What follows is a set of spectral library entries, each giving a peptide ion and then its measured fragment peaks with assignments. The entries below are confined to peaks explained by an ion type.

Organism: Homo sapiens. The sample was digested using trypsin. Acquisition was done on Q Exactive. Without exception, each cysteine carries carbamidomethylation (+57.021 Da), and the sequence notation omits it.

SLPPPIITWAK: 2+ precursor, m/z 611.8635
129.102|45 y1-H2O,
130.086|10 y1-NH3,
147.113|16 y1,
159.091|35 immonium W,
173.128|42 a2,
183.112|3 b2-H2O,
200.139|5 y2-H2O,
201.123|15 b2,
218.150|5 y2,
505.276|4 y4,
618.361|8 y5,
731.439|3 y6,
828.497|48 y7,
925.550|100 y8,
1022.604|65 y9
P(correct): 0.99

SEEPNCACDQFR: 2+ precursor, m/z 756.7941
120.081|1 immonium F,
133.043|1 immonium C(cam),
175.119|11 y1,
189.087|19 a2,
217.082|30 b2,
322.187|5 y2,
346.125|4 b3,
372.135|3 int. PNC,
450.246|10 y3,
535.714|1 y8^2,
565.272|5 y4,
725.303|22 y5,
796.339|20 y6,
939.343|1 y7-NH3,
956.369|13 y7,
1053.385|1 y8-NH3,
1070.410|10 y8,
1150.439|7 y9-NH3,
1167.466|100 y9,
1278.502|1 y10-H2O,
1296.513|3 y10
P(correct): 0.99

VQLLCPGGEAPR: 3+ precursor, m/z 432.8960
133.043|40 immonium C(cam),
158.092|8 y1-NH3,
175.119|57 y1,
200.139|8 a2,
211.106|11 b2-NH3,
228.134|53 b2,
255.145|32 y2-NH3,
272.171|34 y2,
341.218|55 b3,
454.305|12 b4,
472.250|19 y4,
529.272|47 y5,
586.291|57 y6,
614.331|8 b5,
683.347|100 y7
P(correct): 0.99